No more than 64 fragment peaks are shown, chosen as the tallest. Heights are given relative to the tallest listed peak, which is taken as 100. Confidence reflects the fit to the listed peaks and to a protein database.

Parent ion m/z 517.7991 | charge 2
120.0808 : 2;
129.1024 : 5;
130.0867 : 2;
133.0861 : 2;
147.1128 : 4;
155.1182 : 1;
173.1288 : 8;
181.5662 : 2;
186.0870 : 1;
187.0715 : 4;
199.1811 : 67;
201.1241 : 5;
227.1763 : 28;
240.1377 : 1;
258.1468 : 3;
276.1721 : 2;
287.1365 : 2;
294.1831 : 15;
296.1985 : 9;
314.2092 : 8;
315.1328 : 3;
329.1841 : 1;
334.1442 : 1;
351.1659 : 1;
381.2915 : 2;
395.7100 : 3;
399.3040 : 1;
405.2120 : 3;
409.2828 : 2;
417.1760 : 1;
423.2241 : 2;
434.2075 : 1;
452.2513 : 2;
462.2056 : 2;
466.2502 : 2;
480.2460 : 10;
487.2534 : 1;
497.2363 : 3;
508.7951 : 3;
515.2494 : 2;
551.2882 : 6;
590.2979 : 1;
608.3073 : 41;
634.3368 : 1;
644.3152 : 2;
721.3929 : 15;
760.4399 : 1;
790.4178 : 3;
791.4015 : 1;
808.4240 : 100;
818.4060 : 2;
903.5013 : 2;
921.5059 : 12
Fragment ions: 120.0808 imm(F) | 129.1024 y1-18 | 130.0867 y1-17 | 147.1128 y1 | 173.1288 internal LS-28 | 186.0870 internal GAG | 187.0715 internal GE | 199.1811 a2 | 201.1241 internal LS | 227.1763 b2 | 240.1377 internal SLG-18 | 258.1468 internal SLG | 276.1721 y2-18 | 294.1831 y2 | 296.1985 b3-18 | 314.2092 b3 | 315.1328 internal GAGE | 329.1841 internal SLGA | 334.1442 internal GEF | 395.7100 y8-18^2 | 405.2120 y3-18 | 409.2828 b4-18 | 423.2241 y3 | 452.2513 y9-18^2 | 480.2460 y4 | 508.7951 precursor-18^2 | 551.2882 y5 | 590.2979 y6-18 | 608.3073 y6 | 721.3929 y7 | 790.4178 y8-18 | 791.4015 y8-17 | 808.4240 y8 | 903.5013 y9-18 | 921.5059 y9
Proposed sequence: LLSLGAGEFK, 99%
PTMs: none
Monoisotopic mass: 1033.5808 Da
Precursor error: +2.8 ppm
Share of listed intensity explained: 93%
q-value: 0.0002
Protein: Coagulation factor V (F5, P12259)
Species: Homo sapiens

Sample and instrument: Biological source: Homo sapiens. Proteins were proteolysed with trypsin. Tandem mass spectra were obtained on Orbitrap Eclipse by means of HCD fragmentation.